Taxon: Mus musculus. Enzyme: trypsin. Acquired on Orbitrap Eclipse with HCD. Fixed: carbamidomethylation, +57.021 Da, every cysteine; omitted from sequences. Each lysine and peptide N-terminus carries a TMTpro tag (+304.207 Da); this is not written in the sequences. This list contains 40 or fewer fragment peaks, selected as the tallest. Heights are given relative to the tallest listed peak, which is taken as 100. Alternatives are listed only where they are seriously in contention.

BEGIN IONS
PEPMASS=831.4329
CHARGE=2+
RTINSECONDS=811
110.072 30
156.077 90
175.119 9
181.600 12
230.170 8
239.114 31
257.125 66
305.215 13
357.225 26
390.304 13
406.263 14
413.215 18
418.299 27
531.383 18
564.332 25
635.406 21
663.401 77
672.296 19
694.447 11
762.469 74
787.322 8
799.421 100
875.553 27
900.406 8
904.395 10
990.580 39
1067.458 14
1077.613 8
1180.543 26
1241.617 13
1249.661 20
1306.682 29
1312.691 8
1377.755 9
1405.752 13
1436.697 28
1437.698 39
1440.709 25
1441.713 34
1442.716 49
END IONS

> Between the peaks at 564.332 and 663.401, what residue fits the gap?
Here the gap is 99.069, a match for valine (V) with its residue mass of 99.068.

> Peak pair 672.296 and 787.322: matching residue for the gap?
Observed difference: 115.026. Matching residue: aspartate (D). Residue mass: 115.027.

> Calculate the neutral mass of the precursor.
1660.851 Da, obtained as 2 × (m/z − 1.00728).

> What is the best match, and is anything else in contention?
TTGVVLDSGDGVTH
Reliability: fairly high
Not ruled out: none close

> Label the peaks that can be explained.
156.08 = y1 | 663.40 = b4 | 762.47 = b5 | 257.13 = y2 | 990.58 = b7 | 239.11 = y2-H2O | 110.07 = Imm-H | 1306.68 = b11 | 875.55 = b6 | 564.33 = b3 | 635.41 = a4 | 1249.66 = b10 | 672.30 = y7 | 413.22 = y4 | 406.26 = b1 | 305.22 = cleaved tag | 1405.75 = b12 | 1377.76 = a12 | 787.32 = y8 | 900.41 = y9 | 1077.61 = b8

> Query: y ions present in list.
y1, y2, y4, y7, y8 and y9.

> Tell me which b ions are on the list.
b1, b3, b4, b5, b6, b7, b8, b10, b11 and b12.